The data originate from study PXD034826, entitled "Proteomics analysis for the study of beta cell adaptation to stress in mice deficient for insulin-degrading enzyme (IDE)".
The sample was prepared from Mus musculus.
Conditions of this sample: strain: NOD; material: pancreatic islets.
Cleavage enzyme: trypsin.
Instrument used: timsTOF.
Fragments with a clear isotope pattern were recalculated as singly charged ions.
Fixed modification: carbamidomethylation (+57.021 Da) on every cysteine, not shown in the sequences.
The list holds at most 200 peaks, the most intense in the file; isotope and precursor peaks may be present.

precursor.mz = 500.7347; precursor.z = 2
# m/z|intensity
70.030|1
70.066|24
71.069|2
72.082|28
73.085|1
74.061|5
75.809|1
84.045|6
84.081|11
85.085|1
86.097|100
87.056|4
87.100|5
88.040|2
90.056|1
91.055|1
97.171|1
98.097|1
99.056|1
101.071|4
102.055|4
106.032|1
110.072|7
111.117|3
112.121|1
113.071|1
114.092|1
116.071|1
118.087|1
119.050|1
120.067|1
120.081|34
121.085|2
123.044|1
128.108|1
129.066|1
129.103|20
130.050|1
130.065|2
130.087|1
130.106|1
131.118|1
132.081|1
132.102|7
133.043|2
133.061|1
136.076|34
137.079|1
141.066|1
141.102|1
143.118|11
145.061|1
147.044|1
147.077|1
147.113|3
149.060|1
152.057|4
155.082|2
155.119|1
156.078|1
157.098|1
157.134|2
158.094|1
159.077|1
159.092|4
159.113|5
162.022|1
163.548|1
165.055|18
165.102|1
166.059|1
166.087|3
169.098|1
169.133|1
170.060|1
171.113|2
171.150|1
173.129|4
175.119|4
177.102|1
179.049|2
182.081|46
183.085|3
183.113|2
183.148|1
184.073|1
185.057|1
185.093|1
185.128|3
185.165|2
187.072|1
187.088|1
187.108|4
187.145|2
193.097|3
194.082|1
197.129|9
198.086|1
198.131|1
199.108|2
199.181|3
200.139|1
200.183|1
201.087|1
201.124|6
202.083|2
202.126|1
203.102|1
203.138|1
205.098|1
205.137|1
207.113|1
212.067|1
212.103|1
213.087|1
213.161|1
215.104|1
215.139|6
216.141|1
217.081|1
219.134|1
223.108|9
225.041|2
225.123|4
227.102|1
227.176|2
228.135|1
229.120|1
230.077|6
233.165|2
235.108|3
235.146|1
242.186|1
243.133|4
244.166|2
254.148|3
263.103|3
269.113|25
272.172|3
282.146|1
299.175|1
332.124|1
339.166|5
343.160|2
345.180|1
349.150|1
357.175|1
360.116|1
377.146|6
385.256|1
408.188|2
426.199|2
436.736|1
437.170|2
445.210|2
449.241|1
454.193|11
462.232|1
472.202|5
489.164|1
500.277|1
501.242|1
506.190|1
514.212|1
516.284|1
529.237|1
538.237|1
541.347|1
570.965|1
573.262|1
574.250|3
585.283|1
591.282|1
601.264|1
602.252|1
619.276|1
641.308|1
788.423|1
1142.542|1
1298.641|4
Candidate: ELNDFISY (prob. 98%)
Modified residues: none | Calculated monoisotopic mass: 999.4549 Da | Intensity explained: 53% | From protein: Protein disulfide-isomerase A3 (Pdia3, P27773) | Residues: 472-479 | Taxon: Mus musculus
Explained peaks: 84.045 -> immonium E-H2O, 86.097 -> immonium L/I, 87.056 -> immonium N, 87.100 -> immonium L/I 13C, 88.040 -> immonium D, 102.055 -> a1, 120.081 -> immonium F, 121.085 -> immonium F 13C, 136.076 -> immonium Y, 137.079 -> immonium Y 13C, 173.129 -> int(IS-CO), 182.081 -> y1, 183.085 -> y1 13C, 183.113 -> int(IS-H2O), 200.139 -> int(LN-CO), 201.124 -> int(IS), 202.083 -> int(ND-CO), 202.126 -> int(IS) 13C, 215.139 -> a2, 216.141 -> a2 13C, 225.123 -> b2-H2O, 228.135 -> int(LN), 230.077 -> int(ND), 235.108 -> int(DF-CO), 243.133 -> b2, 263.103 -> int(DF), 269.113 -> y2, 339.166 -> b3-H2O, 343.160 -> int(LND), 357.175 -> b3, 377.146 -> int(NDF), 454.193 -> b4-H2O, 472.202 -> b4, 601.264 -> b5-H2O, 602.252 -> b5-NH3, 619.276 -> b5